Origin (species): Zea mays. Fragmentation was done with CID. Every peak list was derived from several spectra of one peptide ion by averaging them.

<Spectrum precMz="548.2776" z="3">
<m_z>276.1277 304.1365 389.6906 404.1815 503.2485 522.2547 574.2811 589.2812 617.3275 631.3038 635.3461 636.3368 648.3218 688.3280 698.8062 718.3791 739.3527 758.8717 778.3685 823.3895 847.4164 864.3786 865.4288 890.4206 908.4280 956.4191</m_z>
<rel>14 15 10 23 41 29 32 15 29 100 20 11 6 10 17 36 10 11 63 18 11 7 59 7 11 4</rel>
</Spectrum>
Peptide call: PHSVTITEFGAVGDGR
Conf.: high, 90%
Modified residues: none
Molecular formula: C71H111N21O24
Calculated monoisotopic mass: 1641.8111 Da
Matched intensity: 79%
Bond coverage: 7 of 15
Stretches of unproven order: P1-T5, T7-E8, G13-R16
Ions assigned: internal-FGA at 276.1277 | b3-H2O+ at 304.1365 | y8++ at 389.6906 | y4+ at 404.1815 | y5+ at 503.2485 | b5+ at 522.2547 | y6+ at 574.2811 | b6-H2O+ at 617.3275 | y7+ at 631.3038 | b6+ at 635.3461 | b7-H2O+ at 718.3791 | y8+ at 778.3685 | b8-H2O+ at 847.4164 | b8+ at 865.4288